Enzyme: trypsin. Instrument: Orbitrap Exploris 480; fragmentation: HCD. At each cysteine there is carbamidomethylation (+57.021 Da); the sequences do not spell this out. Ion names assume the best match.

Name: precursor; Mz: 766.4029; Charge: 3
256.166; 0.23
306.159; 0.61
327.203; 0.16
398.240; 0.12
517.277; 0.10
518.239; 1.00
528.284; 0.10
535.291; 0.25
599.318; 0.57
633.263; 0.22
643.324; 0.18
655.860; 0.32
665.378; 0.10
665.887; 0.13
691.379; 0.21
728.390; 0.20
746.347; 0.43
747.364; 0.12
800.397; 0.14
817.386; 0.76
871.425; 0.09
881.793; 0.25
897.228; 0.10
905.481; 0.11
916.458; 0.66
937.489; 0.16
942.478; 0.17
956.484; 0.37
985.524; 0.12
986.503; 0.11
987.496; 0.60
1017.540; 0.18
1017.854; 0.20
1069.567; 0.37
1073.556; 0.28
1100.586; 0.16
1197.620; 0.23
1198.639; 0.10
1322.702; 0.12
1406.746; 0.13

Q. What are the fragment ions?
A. 518.239 is y4, 817.386 is y7, 916.458 is y8, 306.159 is y2, 987.496 is y9, 599.318 is b12²⁺, 746.347 is y6, 1069.567 is b11, 956.484 is b10, 655.860 is b13²⁺, 535.291 is b11²⁺, 256.166 is b3, 1197.620 is b12, 633.263 is y5, 691.379 is b14²⁺, 728.390 is b8, 1100.586 is y10, 327.203 is b4, 398.240 is b5

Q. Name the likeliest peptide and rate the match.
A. {"AAIAASKDPMIQLAVALDPDMR": "confident"}

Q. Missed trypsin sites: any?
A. Missed cleavages: 1; C-terminal to K7.

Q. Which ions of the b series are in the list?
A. b3, b4, b5, b8, b10, b11, b12, b13 and b14.

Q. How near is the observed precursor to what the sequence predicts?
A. Theoretical m/z 766.4046; mass error -2.2 ppm.

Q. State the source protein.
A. Dipeptidyl-peptidase (MXAN_3774, Q1D5W7), residues 507 to 528.